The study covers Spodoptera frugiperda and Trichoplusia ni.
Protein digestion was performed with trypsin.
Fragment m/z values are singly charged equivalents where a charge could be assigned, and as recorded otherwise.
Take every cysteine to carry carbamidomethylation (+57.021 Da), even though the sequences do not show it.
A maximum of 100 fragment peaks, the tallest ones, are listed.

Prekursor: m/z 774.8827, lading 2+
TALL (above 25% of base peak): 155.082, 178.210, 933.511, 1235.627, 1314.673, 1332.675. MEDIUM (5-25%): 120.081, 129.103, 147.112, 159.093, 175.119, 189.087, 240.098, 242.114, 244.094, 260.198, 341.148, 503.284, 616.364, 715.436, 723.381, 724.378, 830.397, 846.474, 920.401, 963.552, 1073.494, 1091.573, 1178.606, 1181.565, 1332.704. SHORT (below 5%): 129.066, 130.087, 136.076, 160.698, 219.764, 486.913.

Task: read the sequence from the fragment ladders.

The precursor, m/z 774.8827 with charge state 2+, has neutral mass 1547.751 Da.

y series from the C-terminal end, starting value H2O + H+ (19.018):
y1 147.112: +128.094 = K
y2 260.198: +113.086 = L/I
y4 503.284: +243.086 = a mass that would fit D + Q, or E + N, or G + W
y5 616.364: +113.080 = L/I
y6 715.436: +99.072 = V
y7 846.474: +131.038 = M
y8 933.511: +87.037 = S
y10 1091.573: +158.062 = a mass that would fit A + S, or G + T
y11 1178.606: +87.033 = S
y12 1235.627: +57.021 = G
y13 1332.675: +97.048 = P
From the last y ion to the intact peptide (MH+): 216.08 = a mass that would fit D + T, or E + S

Result: <216.08>PGS<158.062>SMVL<243.086>LK, incomplete where a mass is shown. Mass does not tell L from I, so L stands for either.

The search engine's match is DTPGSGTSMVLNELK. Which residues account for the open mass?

216.08 Da is DT, whose residues add up to 216.075.
158.062 Da is GT, whose residues add up to 158.069.
243.086 Da is NE, whose residues add up to 243.086.
Calculated mass 1547.750 Da; observed 1547.751 Da.

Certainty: 99%
Explained peaks:
| m/z | ion |
|---|---|
| 147.112 | y1 |
| 260.198 | y2 |
| 503.284 | y4 |
| 616.364 | y5 |
| 715.436 | y6 |
| 846.474 | y7 |
| 933.511 | y8 |
| 1091.573 | y10 |
| 1178.606 | y11 |
| 1235.627 | y12 |
| 1332.675 | y13 |
| 129.103 | y1-18 |
| 130.087 | y1-17 |
| 1314.673 | y13-18 |
| 189.087 | a2 |
| 155.082 | PG internal |
| 242.114 | PGS internal |
| 244.094 | NE internal |